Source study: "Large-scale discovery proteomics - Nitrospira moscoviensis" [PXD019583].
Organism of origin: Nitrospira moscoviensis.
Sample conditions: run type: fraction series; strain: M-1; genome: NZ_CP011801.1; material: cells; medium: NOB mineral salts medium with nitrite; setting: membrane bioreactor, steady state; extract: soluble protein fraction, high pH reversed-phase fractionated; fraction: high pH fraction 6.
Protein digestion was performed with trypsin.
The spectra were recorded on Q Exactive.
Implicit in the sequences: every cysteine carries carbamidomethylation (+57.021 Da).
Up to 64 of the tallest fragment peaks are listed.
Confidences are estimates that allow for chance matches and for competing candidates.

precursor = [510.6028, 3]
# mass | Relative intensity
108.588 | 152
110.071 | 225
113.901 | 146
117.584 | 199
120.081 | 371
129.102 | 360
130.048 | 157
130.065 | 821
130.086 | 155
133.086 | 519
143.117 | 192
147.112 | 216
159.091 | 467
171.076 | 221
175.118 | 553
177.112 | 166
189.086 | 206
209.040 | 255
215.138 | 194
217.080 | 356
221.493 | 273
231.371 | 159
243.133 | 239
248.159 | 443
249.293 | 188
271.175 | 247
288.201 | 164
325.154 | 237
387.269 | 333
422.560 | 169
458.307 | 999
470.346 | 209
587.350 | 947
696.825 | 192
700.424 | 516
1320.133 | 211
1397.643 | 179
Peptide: TDEAWGGILEAVLR
Est. probability: 99%
Lower-ranked matches: -
Mods: none; Precursor mass error: -1.3 ppm; Matched intensity: 45%; Bond coverage: 7 of 13; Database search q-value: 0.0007; Protein: Histidine biosynthesis bifunctional protein HisIE (hisI, A0A0K2G8U1); Species: Nitrospira moscoviensis; Observed mass: 1528.787 Da; Residues the ladder does not order: T1-D2, E3-I8
Peaks accounted for: 159.091 = immonium W | 175.118 = y1 | 189.086 = a2 | 215.138 = internal LE-CO | 217.080 = b2 | 243.133 = internal LE | 271.175 = y2-NH3 | 288.201 = y2 | 387.269 = y3 | 458.307 = y4 | 587.350 = y5 | 700.424 = y6